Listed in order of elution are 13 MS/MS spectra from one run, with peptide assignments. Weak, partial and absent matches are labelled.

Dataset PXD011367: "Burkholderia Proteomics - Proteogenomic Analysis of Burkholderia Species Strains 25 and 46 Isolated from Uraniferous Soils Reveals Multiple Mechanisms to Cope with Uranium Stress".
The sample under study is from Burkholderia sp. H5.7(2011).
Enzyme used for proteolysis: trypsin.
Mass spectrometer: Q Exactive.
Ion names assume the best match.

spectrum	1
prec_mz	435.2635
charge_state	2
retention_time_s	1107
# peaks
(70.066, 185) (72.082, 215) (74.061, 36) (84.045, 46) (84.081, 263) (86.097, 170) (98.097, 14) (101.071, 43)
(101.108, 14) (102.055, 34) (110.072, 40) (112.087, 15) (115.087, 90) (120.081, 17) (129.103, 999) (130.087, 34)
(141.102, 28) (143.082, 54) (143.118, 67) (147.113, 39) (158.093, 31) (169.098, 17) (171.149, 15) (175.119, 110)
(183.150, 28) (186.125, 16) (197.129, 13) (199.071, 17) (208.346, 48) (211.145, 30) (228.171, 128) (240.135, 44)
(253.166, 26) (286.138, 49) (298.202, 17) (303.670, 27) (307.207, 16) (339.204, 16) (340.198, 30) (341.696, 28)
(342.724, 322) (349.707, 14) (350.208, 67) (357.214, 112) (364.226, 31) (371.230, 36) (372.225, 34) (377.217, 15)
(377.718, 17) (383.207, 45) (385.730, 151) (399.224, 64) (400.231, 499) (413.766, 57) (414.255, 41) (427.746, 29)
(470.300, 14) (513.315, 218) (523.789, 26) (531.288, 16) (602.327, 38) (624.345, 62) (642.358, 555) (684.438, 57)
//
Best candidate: unidentified
Observed mass: 868.512 Da

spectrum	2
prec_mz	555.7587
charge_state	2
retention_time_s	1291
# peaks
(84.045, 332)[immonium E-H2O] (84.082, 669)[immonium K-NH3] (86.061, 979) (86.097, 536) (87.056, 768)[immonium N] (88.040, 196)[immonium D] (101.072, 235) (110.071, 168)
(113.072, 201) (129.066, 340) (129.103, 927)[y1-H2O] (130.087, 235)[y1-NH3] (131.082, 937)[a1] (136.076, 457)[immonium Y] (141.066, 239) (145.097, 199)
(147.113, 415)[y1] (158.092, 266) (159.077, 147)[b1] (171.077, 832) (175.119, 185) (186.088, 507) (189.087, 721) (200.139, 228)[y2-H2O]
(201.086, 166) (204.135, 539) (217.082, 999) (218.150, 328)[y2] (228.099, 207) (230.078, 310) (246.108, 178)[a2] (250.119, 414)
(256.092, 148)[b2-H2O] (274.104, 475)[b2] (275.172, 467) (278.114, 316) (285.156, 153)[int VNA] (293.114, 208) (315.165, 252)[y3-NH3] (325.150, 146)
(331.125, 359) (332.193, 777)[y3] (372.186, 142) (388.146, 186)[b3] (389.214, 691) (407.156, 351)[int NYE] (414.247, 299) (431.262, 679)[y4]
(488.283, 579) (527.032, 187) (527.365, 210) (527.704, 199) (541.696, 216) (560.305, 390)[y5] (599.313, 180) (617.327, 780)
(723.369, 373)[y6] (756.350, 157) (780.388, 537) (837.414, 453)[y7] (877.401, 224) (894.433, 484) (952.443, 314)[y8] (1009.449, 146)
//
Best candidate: (cam)-TDNYEVNAK
Chance of being right: 70%
Could also be: anything else, probability 30%
Observed mass: 1109.503 Da

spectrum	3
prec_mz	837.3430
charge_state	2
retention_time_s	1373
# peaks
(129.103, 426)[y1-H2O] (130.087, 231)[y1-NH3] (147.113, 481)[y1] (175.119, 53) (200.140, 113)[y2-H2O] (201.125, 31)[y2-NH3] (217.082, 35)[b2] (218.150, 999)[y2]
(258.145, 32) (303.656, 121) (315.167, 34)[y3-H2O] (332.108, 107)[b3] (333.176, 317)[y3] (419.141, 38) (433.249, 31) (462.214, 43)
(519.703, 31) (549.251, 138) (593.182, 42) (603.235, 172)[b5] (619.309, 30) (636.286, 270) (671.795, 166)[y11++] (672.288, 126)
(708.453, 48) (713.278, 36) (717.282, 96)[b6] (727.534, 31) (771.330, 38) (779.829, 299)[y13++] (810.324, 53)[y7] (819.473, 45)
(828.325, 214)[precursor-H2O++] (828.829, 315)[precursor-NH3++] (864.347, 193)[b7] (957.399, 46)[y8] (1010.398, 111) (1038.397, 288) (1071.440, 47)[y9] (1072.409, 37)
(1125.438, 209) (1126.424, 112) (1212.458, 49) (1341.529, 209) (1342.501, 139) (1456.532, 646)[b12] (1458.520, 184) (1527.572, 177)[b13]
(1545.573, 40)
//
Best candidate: DTDRDNFMSSD(cam)DAK
Chance of being right: 40%
Could also be: DTDRDNFM(cam)SSDDAK, probability 30%; anything else, probability 30%
The peaks do not settle the modification site.
Observed mass: 1672.671 Da

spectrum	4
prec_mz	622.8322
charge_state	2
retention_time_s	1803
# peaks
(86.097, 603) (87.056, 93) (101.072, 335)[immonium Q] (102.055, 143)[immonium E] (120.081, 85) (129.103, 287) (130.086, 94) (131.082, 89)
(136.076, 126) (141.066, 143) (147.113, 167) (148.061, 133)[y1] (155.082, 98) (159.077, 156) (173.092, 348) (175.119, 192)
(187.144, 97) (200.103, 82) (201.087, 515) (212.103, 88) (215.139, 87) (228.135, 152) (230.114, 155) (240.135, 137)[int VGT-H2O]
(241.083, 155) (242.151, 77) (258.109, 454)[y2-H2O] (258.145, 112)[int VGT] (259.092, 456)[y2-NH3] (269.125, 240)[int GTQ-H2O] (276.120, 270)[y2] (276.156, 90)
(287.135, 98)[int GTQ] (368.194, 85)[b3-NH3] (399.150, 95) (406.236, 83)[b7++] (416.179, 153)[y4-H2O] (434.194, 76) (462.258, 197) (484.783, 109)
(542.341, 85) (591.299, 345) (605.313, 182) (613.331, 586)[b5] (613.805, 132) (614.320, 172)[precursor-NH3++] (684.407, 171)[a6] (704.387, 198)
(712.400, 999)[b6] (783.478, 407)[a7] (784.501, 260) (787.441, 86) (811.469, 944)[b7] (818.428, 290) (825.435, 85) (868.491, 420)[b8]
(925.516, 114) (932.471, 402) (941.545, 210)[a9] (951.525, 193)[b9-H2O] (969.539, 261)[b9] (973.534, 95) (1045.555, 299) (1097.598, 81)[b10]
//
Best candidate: RVEVEVVGTQE
Chance of being right: 99%
Could also be: none
Mods: none
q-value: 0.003
Observed mass: 1243.650 Da
Cleavage: one end was not made by the enzyme

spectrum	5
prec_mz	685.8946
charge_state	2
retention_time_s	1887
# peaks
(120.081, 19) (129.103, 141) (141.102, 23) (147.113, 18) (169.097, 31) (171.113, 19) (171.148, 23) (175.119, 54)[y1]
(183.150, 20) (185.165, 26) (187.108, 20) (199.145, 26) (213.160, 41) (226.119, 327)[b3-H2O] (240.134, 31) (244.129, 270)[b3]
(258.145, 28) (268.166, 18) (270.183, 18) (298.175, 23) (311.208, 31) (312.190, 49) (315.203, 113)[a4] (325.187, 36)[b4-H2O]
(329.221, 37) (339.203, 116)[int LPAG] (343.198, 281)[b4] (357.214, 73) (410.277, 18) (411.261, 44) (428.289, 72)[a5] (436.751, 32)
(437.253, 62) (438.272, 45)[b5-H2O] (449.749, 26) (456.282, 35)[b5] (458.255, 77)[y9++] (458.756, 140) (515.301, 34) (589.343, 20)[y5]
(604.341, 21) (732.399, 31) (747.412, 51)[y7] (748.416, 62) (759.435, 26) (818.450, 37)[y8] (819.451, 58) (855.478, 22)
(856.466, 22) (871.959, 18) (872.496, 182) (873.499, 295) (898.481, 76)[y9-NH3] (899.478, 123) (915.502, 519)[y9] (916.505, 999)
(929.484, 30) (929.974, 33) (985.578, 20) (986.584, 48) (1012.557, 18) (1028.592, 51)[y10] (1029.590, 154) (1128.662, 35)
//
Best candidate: GSVVLPAGTGK(carb)SVR
Chance of being right: 85%
Could also be: anything else, probability 15%
Mods: carbamylation on K11
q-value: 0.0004
Observed mass: 1369.775 Da

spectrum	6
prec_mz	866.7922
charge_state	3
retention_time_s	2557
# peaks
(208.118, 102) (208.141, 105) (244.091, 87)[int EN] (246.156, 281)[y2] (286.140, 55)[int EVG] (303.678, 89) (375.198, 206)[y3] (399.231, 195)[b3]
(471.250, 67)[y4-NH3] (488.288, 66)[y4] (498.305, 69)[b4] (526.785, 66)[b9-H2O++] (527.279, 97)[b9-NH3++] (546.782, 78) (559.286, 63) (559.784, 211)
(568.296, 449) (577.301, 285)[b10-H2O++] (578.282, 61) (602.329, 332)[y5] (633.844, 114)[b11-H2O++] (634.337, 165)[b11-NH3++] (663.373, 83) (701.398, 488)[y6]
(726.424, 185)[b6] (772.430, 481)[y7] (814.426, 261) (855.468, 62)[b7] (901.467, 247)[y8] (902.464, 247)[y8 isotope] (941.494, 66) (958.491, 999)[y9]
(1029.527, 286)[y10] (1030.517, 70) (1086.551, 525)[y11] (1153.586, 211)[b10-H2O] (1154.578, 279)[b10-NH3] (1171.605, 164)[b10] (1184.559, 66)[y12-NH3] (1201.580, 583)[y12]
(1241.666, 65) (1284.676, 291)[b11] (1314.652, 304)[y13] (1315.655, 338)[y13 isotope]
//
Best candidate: RIEVGK(carb)ENTTIIDGAGEAVNIEAR
Chance of being right: 90%
Could also be: none
Mods: carbamylation on K6
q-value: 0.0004
Observed mass: 2597.355 Da

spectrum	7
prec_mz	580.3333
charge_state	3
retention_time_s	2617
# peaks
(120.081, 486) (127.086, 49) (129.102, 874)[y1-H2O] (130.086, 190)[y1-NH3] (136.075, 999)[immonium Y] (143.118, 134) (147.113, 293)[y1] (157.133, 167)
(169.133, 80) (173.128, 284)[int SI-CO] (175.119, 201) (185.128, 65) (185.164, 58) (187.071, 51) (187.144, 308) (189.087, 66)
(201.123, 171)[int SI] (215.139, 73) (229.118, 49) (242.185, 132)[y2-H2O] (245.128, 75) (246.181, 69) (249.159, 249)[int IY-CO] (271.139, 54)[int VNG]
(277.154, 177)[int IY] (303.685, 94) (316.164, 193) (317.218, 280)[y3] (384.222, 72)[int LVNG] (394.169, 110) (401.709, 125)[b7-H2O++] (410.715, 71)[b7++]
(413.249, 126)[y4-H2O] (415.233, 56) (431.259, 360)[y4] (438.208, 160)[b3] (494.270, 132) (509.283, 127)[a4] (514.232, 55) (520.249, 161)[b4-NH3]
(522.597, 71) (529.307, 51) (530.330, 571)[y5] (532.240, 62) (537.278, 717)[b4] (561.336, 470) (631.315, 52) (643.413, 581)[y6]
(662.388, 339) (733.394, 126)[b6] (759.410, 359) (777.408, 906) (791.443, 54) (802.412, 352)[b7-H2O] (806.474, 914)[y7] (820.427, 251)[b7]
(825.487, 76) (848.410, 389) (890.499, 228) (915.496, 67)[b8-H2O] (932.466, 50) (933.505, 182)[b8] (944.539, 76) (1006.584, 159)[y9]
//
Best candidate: K(carb)EHVPVSIYLVNGIK
Chance of being right: 85%
Could also be: anything else, probability 15%
Mods: carbamylation on K1
Observed mass: 1737.978 Da

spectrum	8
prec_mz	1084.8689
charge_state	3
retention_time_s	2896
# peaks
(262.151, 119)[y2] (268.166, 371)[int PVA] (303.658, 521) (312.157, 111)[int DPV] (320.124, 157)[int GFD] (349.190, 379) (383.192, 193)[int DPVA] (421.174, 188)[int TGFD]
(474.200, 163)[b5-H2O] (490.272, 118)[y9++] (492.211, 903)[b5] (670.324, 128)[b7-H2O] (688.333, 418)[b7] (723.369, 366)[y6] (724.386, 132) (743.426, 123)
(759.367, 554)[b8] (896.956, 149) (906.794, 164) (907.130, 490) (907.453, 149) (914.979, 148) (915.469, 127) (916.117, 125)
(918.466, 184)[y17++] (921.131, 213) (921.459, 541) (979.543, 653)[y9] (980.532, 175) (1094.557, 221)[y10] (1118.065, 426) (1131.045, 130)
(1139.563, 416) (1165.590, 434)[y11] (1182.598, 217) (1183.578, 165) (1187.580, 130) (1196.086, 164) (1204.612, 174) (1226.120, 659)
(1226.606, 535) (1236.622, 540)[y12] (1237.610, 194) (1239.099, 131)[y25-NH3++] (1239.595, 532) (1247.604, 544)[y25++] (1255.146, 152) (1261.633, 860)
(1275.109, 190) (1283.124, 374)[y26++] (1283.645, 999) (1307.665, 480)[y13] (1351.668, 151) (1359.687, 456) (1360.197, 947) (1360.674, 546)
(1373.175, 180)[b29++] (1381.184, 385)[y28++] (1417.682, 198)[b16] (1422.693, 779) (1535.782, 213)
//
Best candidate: ATGFDPVAAEGGSASVDK(carb)IEAAADAGKSQFVSR
Chance of being right: 30%
Could also be: anything else, probability 70%
Observed mass: 3251.585 Da

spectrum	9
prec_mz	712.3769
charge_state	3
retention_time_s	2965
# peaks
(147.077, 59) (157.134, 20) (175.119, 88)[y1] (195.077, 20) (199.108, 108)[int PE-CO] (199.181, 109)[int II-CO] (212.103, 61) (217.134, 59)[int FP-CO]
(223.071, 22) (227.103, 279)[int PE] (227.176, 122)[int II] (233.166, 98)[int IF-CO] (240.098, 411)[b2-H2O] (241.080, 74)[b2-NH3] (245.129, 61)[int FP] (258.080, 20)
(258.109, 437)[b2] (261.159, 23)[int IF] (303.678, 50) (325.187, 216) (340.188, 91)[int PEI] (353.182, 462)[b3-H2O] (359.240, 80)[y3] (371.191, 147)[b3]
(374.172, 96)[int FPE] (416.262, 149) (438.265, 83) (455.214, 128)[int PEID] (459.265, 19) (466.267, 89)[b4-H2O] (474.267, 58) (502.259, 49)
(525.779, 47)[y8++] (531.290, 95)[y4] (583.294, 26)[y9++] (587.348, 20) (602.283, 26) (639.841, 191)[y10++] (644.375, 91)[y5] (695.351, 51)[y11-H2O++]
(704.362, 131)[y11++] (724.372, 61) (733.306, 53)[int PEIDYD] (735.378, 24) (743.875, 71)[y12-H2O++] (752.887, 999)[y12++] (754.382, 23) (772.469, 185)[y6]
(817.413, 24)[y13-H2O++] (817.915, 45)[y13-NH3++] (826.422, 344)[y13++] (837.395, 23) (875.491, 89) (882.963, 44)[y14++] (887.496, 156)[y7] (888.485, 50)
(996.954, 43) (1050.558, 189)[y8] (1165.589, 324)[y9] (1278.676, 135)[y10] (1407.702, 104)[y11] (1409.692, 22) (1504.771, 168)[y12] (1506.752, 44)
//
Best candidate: EQIIFPEIDYDKID(cam)ALR
Chance of being right: 65%
Could also be: anything else, probability 35%
Observed mass: 2134.109 Da

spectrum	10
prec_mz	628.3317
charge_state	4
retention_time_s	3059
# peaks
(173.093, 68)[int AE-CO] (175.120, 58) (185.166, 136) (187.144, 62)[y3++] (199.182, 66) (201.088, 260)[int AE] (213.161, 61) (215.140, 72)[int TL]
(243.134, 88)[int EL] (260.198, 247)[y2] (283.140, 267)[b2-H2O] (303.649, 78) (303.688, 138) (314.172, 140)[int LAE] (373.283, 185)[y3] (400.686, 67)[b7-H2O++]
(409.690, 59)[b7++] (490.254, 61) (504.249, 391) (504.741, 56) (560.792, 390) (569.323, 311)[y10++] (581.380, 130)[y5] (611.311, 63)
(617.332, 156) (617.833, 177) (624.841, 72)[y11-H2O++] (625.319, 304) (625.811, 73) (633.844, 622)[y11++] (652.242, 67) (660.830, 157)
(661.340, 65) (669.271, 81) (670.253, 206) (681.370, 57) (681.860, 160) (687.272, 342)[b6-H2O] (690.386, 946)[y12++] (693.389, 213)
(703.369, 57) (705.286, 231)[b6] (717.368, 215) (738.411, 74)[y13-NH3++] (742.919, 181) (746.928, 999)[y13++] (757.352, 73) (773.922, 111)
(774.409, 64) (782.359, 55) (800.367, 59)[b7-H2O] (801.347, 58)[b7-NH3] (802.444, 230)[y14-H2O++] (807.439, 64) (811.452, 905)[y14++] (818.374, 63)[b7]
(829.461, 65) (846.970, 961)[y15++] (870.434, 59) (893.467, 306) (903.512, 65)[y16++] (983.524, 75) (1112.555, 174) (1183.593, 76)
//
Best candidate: EK(carb)MDGTLAELLEERDGVAHLLK
Chance of being right: 30%
Could also be: (carb)-EKMDGTLAELLEERDGVAHLLK, probability 10%; anything else, probability 60%
The peaks do not settle the modification site.
Observed mass: 2509.298 Da

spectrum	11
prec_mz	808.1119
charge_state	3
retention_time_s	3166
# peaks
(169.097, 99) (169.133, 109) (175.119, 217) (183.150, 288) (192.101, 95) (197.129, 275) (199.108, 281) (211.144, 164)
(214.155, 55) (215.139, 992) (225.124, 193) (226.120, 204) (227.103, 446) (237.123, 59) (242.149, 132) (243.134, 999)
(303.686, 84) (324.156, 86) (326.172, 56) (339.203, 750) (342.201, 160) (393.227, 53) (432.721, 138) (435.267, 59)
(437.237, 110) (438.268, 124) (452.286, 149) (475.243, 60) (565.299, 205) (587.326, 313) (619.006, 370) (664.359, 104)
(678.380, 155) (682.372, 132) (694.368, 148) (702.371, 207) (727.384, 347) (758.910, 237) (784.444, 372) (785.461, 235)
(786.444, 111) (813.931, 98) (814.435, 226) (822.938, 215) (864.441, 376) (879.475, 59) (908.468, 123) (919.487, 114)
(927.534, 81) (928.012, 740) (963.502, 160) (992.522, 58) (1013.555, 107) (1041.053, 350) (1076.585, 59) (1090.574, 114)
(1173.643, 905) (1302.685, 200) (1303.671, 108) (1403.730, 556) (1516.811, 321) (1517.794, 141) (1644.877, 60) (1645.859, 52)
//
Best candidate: no confident match
Observed mass: 2421.314 Da

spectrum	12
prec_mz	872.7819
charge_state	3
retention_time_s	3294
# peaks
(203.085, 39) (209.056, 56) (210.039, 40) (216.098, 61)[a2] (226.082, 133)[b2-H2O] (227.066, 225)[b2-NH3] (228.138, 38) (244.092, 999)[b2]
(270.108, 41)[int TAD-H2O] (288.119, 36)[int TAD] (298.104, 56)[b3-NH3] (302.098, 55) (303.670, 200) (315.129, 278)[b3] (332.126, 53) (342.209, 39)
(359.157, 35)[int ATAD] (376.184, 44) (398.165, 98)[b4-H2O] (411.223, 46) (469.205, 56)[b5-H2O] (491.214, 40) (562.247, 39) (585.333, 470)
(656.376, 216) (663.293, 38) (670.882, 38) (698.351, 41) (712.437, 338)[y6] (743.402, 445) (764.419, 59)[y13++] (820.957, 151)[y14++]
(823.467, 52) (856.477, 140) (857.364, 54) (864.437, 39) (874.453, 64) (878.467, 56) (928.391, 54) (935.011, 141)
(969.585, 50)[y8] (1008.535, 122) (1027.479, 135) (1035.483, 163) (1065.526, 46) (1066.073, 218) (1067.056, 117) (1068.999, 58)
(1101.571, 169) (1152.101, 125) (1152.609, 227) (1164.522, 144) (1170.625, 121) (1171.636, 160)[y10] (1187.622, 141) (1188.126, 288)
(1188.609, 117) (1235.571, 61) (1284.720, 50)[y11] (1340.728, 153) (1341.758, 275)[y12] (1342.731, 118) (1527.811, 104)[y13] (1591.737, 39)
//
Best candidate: DQATADFLNLWGLSDKQ(deam)PLNQIK
Chance of being right: 90%
Could also be: none
Mods: deamidation on Q17
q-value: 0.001
Observed mass: 2615.324 Da

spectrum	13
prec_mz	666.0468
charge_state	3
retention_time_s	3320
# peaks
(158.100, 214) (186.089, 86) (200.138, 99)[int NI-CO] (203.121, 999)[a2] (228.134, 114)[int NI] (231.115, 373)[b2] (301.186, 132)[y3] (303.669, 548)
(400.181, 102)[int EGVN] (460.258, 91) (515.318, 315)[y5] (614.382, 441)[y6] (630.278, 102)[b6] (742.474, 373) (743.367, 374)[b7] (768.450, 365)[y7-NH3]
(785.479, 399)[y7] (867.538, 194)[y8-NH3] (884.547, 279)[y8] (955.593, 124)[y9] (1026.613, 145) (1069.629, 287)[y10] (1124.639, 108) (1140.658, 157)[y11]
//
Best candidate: MVEGVNILANAVK(carb)VTLGPK
Chance of being right: 90%
Could also be: none
Mods: carbamylation on K13
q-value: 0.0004
Observed mass: 1995.119 Da